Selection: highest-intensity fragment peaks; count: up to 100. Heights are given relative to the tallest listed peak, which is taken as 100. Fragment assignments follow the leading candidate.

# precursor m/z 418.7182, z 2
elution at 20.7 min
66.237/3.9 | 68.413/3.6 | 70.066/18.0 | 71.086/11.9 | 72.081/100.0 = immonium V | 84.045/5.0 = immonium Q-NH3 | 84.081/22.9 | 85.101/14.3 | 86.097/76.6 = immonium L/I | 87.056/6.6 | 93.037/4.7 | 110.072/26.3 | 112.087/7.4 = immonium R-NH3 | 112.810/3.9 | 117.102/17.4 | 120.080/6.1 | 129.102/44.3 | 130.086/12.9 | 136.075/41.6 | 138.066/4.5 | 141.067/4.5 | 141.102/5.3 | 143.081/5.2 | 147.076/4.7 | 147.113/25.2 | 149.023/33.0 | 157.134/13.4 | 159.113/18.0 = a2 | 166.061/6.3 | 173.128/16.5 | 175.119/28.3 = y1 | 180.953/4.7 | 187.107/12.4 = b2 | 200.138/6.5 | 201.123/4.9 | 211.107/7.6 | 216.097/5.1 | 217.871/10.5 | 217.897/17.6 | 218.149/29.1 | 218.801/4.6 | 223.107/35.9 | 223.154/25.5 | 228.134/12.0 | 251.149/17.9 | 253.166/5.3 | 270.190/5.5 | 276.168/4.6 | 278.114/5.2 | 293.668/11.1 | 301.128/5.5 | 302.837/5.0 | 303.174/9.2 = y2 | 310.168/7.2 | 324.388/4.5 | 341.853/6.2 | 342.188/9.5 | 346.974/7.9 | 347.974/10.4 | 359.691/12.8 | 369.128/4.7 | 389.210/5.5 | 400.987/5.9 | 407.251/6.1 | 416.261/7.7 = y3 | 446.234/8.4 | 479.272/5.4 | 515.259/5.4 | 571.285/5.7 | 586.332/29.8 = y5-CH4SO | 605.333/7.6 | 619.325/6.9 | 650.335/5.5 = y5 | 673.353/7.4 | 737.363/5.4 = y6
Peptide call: VSSM[Oxidation]LQR
Confidence: 98%
Alternatives: nothing close
PTMs: oxidation on M4 | Molecular formula: C33H61N11O12S | Calculated mass: 835.4222 Da | Error: -0.4 ppm | Share of listed intensity explained: 30% | Backbone bonds with an ion: 5 of 6 | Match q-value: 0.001

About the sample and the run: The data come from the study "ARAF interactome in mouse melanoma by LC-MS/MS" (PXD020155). The biological material was derived from Mus musculus. Sample details: strain: NRAS-mutated mouse melanoma cells; material: cultured melanoma cells; medium: HAM F-12 with 10% fetal bovine serum; extract: anti-ARAF immunoprecipitation, on-bead tryptic digest. Proteolytic enzyme: trypsin. Acquisition details: instrument Q Exactive HF-X, fragmentation HCD.